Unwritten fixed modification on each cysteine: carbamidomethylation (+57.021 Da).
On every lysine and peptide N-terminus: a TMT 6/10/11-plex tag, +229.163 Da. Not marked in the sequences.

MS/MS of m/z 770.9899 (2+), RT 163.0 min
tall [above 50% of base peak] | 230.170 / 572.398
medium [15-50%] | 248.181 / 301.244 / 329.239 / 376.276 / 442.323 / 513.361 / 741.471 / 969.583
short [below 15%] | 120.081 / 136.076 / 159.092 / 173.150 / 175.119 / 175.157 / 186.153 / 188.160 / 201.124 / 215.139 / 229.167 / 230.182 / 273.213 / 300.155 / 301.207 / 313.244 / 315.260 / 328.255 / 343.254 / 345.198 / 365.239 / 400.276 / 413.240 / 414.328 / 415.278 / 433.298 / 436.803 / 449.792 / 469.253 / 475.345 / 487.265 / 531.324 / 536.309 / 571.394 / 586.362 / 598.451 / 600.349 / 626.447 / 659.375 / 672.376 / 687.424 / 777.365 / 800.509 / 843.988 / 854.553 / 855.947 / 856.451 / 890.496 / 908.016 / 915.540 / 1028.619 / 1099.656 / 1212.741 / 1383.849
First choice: VIAIDIDPVK, 0.99
Mods: only the fixed ones; Precursor error: +0.7 ppm; Explained intensity: 72%; Bonds covered: 9 of 9; Species: Homo sapiens; Order not fixed by the main ion series: none
Ion assignments: 376.276 y1; 475.345 y2; 572.398 y3; 687.424 y4; 800.509 y5; 915.540 y6; 1028.619 y7; 1099.656 y8; 1212.741 y9; 329.239 b1; 442.323 b2; 513.361 b3; 626.447 b4; 741.471 b5; 854.553 b6; 969.583 b7; 301.244 a1; 414.328 a2; 598.451 a4; 300.155 int AID; 413.240 int IAID; 230.170 cleaved tag

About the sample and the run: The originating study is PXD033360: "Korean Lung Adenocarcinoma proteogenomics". In terms of species, the sample is from Homo sapiens. Proteins were cut into peptides with trypsin. Instrument = Q Exactive; fragmentation = HCD.